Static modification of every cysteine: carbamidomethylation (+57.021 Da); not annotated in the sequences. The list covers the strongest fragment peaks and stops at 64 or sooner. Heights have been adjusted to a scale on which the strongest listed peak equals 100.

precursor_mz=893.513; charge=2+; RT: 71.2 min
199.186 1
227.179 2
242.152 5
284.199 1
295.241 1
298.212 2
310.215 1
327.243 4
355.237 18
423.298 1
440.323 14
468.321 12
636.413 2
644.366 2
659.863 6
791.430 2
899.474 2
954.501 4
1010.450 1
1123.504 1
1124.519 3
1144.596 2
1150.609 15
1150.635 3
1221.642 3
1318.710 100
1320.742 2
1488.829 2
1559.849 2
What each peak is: 644.366 y_6; 791.430 y_7; 954.501 y_8; 1150.635 y_10; 1221.642 y_11; 1318.710 y_12; 659.863 y_12^2; 1488.829 y_14; 1559.849 y_15; 227.179 b_2; 298.212 b_3; 355.237 b_4; 468.321 b_5; 636.413 b_7; 199.186 a_2; 327.243 a_4; 440.323 a_5; 242.152 int(LAG)
Leading candidate: LLAGIPAPVYFGALIDR (firm, 99%)
Theoretical neutral mass: 1785.0189 Da; Intensity explained: 85%; Bond coverage: 9 of 16; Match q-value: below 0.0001; Order not shown by the fragments: P8-V9, G12-R17

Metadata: Proteins were digested with trypsin.